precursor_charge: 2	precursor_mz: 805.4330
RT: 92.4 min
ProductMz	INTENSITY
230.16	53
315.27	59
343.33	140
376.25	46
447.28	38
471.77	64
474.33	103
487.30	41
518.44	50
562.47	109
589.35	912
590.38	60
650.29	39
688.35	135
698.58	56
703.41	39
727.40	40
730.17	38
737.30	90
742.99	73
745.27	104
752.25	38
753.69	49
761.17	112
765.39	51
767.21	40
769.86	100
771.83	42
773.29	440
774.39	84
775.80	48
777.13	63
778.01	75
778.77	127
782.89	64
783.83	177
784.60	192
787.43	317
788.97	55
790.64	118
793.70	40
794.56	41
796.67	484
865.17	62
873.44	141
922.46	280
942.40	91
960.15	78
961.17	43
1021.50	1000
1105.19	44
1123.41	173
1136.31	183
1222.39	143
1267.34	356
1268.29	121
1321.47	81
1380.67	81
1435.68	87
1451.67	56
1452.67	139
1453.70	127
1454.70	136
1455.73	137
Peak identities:
mz,ion
487.30,y4
650.29,y5 +Y
737.30,y6 +S
922.46,y8 +GQ
1021.50,y9 +V
1136.31,y10 +D
1267.34,y11 +M
343.33,b1 +[+229.1629]-I
474.33,b2 +M
589.35,b3 +D
688.35,b4 +V
745.27,b5 +G
873.44,b6 +Q
1123.41,b8 +SY
1222.39,b9 +V
1321.47,b10 +V
1435.68,b11 +N
727.40,b5-H2O
942.40,b7-H2O
315.27,a1
796.67,precursor-H2O 2+
590.38,b3 isotope
1268.29,y11 isotope
First choice: [+229.1629]-IMDVGQSYVVNR
How sure: 0.99
PTMs: a TMT 6/10/11-plex tag on the N-terminus
Calculated monoisotopic mass: 1608.8497 Da
Error: +1.1 ppm
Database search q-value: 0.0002
Taxon: Homo sapiens
Precursor neutral mass: 1608.851 Da
Stretches of unproven order: none

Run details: Material from Homo sapiens was analysed. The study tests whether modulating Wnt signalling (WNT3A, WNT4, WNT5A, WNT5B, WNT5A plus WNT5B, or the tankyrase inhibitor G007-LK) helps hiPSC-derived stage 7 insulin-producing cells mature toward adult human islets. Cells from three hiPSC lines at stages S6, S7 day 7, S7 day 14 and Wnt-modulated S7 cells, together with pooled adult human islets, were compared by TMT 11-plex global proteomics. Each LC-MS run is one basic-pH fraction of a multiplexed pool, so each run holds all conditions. Sample conditions: run type: fraction series; material: hiPSC-derived pancreatic endocrine cells and adult pancreatic islets (mixed in TMT pool); extract: basic pH reversed-phase peptide fraction. The peptides result from digestion with trypsin. Setup: Orbitrap Fusion, CID. Fragments were measured at unit resolution, so match them within 0.5 m/z.